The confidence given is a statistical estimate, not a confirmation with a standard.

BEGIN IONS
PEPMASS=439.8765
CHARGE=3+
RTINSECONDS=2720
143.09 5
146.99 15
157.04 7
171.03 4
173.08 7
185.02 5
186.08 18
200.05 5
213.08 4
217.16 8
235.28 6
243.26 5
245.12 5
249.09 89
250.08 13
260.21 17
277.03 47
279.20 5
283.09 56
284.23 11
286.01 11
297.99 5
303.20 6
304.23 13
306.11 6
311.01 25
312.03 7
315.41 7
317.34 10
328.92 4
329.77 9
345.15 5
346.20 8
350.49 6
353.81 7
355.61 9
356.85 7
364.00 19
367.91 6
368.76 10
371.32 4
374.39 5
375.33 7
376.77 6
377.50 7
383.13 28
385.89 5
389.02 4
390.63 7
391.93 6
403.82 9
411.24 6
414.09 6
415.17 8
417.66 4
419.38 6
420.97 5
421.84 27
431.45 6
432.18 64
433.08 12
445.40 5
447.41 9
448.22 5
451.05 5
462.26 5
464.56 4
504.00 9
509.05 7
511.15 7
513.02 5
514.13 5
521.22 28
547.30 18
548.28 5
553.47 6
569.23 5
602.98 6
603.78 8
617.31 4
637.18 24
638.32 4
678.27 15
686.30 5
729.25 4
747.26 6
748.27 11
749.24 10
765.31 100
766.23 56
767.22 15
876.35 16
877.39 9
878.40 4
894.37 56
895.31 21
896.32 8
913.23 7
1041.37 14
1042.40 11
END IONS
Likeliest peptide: IYFESMDERK
Reliability: very high
PTMs: none | Precursor error: +0.4 ppm | Intensity explained: 49% | Bonds covered: 8 of 9 | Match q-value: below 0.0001 | Species: Filifactor alocis | Observed mass: 1316.608 Da
Identified fragments: 146.99 y1, 303.20 y2, 432.18 y3, 547.30 y4, 678.27 y5, 765.31 y6, 383.13 y6^2+, 894.37 y7, 1041.37 y8, 521.22 y8^2+, 277.03 b2, 415.17 y3-NH3, 748.27 y6-NH3, 876.35 y7-H2O, 249.09 a2, 433.08 y3 isotope, 548.28 y4 isotope, 766.23 y6 isotope, 877.39 y7-H2O isotope, 895.31 y7 isotope, 1042.40 y8 isotope

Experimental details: Source species: Filifactor alocis. The study compares the whole proteomes of a Filifactor alocis reference strain and nine clinical oral isolates by label-free quantification, in triplicate cultures per strain. Strains carrying the RTX toxin gene ftxA are compared with strains lacking it. Sample conditions: material: cells; medium: fastidious anaerobe agar; time: 3 days; extract: tryptic digest (PreOmics iST). Peptides were produced with trypsin as the protease. Fragmentation was carried out by HCD, with Orbitrap Fusion as the instrument. Fragment tolerance: 0.5 m/z.